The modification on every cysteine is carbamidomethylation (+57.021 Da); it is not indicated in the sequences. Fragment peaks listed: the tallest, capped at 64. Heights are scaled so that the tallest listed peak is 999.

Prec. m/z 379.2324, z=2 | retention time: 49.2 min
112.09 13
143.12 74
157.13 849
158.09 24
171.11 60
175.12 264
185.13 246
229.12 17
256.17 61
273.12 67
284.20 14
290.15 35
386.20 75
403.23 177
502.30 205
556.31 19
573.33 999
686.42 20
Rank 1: AIAVLDR
Probability: 99%
Modifications: none; Calculated mass: 756.4494 Da; Mass error: +1.1 ppm; Share of listed intensity explained: 100%; Bonds covered: 6 of 6; Measured neutral mass: 756.450 Da; Order taken from the database: none
Peak annotations:
* 175.12 = y1 +R
* 290.15 = y2 +D
* 403.23 = y3 +L
* 502.30 = y4 +V
* 573.33 = y5 +A
* 686.42 = y6 +I
* 185.13 = b2 +AI
* 256.17 = b3 +A
* 158.09 = y1-NH3
* 273.12 = y2-NH3
* 386.20 = y3-NH3
* 556.31 = y5-NH3
* 157.13 = a2
* 143.12 = int AV-CO
* 171.11 = int AV
* 229.12 = int LD
* 284.20 = int IAV
* 112.09 = Imm-R-NH3

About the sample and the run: Protease: trypsin. The spectra come from Orbitrap Exploris 480, and fragmentation was by HCD.